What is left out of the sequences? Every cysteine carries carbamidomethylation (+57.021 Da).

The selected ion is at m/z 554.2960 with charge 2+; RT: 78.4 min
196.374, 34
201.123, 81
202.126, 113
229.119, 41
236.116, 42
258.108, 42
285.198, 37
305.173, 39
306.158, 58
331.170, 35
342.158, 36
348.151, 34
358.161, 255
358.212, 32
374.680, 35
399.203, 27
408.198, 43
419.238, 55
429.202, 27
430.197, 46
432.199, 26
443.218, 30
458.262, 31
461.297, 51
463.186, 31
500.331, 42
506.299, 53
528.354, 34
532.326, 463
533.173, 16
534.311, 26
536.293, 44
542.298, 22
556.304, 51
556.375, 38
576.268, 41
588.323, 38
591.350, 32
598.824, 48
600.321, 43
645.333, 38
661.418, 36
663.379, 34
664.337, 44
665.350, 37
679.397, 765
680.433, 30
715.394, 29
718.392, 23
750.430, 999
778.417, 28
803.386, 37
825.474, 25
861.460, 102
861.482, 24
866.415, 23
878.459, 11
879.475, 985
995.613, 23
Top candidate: DLEAFLIMR
Assignment confidence: 99%
Modified residues: none; Matched intensity: 70%; Source protein: Uncharacterized conserved protein YbbC, DUF1343 family (SAMN05444388_102378, A0A1M5J472); Location: 385-393; Taxon: Flavobacterium johnsoniae; Residues the ladder does not order: D1-L2, M8-R9
Annotated peaks:
  201.123 a2
  229.119 b2
  306.158 y2
  358.161 b3
  419.238 y3
  429.202 b4
  532.326 y4
  576.268 b5
  679.397 y5
  750.430 y6
  861.460 y7-H2O
  879.475 y7

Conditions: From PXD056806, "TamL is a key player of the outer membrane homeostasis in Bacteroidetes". The sample material stems from Flavobacterium johnsoniae. Protease for the digest: trypsin. Run on timsTOF Pro.